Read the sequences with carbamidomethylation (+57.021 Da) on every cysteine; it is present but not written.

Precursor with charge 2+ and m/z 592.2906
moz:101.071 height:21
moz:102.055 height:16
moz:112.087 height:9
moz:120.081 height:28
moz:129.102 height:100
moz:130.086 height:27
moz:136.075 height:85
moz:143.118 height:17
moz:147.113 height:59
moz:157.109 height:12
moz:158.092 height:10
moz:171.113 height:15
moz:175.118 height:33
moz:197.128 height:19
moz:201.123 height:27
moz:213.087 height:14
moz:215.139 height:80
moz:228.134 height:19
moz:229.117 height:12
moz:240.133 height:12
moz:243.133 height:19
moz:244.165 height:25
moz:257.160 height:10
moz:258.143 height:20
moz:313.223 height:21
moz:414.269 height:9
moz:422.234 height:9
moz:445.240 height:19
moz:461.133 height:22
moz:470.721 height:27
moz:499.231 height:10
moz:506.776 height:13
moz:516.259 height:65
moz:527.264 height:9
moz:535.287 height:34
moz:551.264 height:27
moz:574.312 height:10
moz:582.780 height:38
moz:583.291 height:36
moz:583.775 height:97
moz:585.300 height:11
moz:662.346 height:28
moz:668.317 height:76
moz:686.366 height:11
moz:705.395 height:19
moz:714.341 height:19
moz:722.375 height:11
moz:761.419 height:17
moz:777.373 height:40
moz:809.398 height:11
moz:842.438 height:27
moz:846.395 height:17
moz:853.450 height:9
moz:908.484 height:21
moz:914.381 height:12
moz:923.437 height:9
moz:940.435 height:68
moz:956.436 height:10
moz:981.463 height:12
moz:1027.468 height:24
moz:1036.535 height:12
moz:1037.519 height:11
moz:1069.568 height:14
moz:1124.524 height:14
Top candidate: RLMDIGCYR
Chance of being right: 0.99
Modifications: only the fixed ones | Formula: C49H82N16O14S2 | Calculated mass: 1182.5638 Da | Precursor mass error: +2.4 ppm | Observed mass: 1182.567 Da | Stretches of unproven order: M3-D4, I5-G6
Assignments:
583.775 p-NH3++
136.075 imm Y
668.317 y5
516.259 b4
175.118 y1
1027.468 y8
846.395 b7
914.381 y7
157.109 y1-H2O
686.366 b6
158.092 y1-NH3
499.231 b4-NH3
112.087 imm R-NH3
Probable co-eluting peptide: LGGIKEYFQK/2 at m/z 591.83, with y1 147.113, b2 171.113, b3 228.134, y4 585.300, y5 714.341, b7 761.419, y6 842.438, b8 908.484, y9 1069.568

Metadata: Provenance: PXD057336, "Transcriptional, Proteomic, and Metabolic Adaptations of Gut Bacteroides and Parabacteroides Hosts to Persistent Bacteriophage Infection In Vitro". Pellets and lyophilized supernatants were lysed in SDS/TEAB, reduced with DTT, alkylated with IAA and trypsin-digested on S-Trap columns. 1D nanoLC-MS/MS ran on a 75 cm C18 column with a 140 min gradient on an Orbitrap Exploris 480, top-15 DDA. Digestion of the proteins employed trypsin. Instrument: Orbitrap Exploris 480, HCD.